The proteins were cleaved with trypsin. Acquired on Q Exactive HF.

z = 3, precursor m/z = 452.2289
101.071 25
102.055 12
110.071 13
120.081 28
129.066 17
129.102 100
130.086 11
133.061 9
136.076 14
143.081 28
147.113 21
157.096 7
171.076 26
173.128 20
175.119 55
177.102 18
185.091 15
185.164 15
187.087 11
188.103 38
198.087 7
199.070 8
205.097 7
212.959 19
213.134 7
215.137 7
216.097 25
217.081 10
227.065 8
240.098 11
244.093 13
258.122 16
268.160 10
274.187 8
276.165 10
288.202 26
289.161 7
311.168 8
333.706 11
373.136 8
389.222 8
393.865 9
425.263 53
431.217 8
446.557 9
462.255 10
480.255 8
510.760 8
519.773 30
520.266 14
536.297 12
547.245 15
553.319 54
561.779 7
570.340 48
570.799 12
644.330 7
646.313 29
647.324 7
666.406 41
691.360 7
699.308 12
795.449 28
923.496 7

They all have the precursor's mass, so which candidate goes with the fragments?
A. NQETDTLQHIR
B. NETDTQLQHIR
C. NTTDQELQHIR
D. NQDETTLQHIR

C (NTTDQELQHIR). Per candidate, the matched b and y ions number 7 for A, 8 for B, 12 for C and 7 for D.

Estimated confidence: almost certain, 99%
Ion assignments:
101.071,Imm-Q
102.055,Imm-E
110.071,Imm-H
175.119,y(1)
188.103,a(2)
198.087,b(2)-H2O
199.070,b(2)-NH3
213.134,y(3)++
216.097,b(2)
288.202,y(2)
333.706,y(5)++
373.136,int(DQE)
389.222,y(6)-H2O++
425.263,y(3)
446.557,precursor-NH3+++
462.255,y(7)++
510.760,y(8)-H2O++
519.773,y(8)++
536.297,y(4)-NH3
553.319,y(4)
561.779,y(9)-NH3++
666.406,y(5)
795.449,y(6)
923.496,y(7)